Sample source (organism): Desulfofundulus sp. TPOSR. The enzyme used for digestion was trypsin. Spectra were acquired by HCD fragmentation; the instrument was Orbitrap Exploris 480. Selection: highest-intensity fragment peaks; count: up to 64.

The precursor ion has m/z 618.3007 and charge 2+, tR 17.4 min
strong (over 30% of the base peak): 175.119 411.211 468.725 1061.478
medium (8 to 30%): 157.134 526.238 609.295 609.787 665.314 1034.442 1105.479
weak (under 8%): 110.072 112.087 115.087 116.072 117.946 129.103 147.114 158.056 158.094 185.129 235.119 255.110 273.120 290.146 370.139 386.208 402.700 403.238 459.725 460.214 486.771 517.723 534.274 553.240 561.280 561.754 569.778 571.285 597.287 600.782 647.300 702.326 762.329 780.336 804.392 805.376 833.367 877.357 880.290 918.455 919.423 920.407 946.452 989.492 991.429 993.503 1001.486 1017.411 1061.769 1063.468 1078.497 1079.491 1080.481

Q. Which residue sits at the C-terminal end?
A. Arginine [R].

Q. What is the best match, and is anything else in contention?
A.
1) LADDRMMIDR 99%

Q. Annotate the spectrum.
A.
112.087  imm(R-NH3)
157.134  a2
158.094  y1-NH3
175.119  y1
185.129  b2
273.120  y2-NH3
290.146  y2
386.208  y3-NH3
402.700  y6-NH3^2+
411.211  y6^2+
460.214  y7-NH3^2+
468.725  y7^2+
517.723  y8-NH3^2+
526.238  y8^2+
534.274  y4
553.240  y9-NH3^2+
561.754  y9^2+
571.285  b5
609.295  p-H2O^2+
609.787  p-NH3^2+
647.300  y5-H2O
665.314  y5
702.326  b6
804.392  y6-NH3
805.376  a7
833.367  b7
918.455  a8
919.423  y7-NH3
946.452  b8
1034.442  y8-NH3
1061.478  b9
1105.479  y9-NH3

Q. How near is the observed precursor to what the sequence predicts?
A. The theoretical m/z is 618.2972, which gives an error of +5.7 ppm.

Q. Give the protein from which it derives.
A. Dissimilatory-type sulfite reductase subunit alpha (dsrA, A0A6N7IRH1, Desulfofundulus thermobenzoicus), residues 70 to 79; the same sequence is also encoded elsewhere (other genes: 1).